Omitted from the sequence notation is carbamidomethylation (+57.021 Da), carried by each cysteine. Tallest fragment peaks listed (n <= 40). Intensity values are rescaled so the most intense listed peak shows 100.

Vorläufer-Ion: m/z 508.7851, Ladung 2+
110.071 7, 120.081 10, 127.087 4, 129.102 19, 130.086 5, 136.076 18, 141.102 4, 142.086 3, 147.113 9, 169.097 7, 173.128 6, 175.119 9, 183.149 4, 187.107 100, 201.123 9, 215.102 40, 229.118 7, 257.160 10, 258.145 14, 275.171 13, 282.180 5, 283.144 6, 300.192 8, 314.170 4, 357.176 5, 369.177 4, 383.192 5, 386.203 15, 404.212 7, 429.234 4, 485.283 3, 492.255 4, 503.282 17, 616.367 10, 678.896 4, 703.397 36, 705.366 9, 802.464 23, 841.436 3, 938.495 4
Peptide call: DVVSIVEQK
Probability: 0.99
Molecular formula: C44H77N11O16
Calculated monoisotopic mass: 1015.5550 Da
Cleavages seen: 7 of 8
Precursor neutral mass: 1015.556 Da
Order taken from the database: D1-V2
Peak identities:
147.113,y1
275.171,y2
404.212,y3
503.282,y4
616.367,y5
703.397,y6
802.464,y7
215.102,b2
314.170,b3
129.102,y1-H2O
130.086,y1-NH3
257.160,y2-H2O
258.145,y2-NH3
386.203,y3-H2O
383.192,b4-H2O
187.107,a2
173.128,internal SI-CO
201.123,internal SI
229.118,internal VE
282.180,internal VSI-H2O
300.192,internal VSI
357.176,internal VEQ
429.234,internal SIVE

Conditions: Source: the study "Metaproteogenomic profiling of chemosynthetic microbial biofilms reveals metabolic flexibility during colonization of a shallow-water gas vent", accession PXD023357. Sample conditions: organism: microbial mat metagenome (Epsilon- and Gammaproteobacteria); material: filamentous microbial biofilm; setting: shallow-water marine gas vent, about 3 m depth; extract: total protein, Laemmli buffer and urea, in-gel trypsin digest; method: label-free nanoLC-MS/MS, C18, Q Exactive HF, data-dependent acquisition. Proteolytic enzyme: trypsin.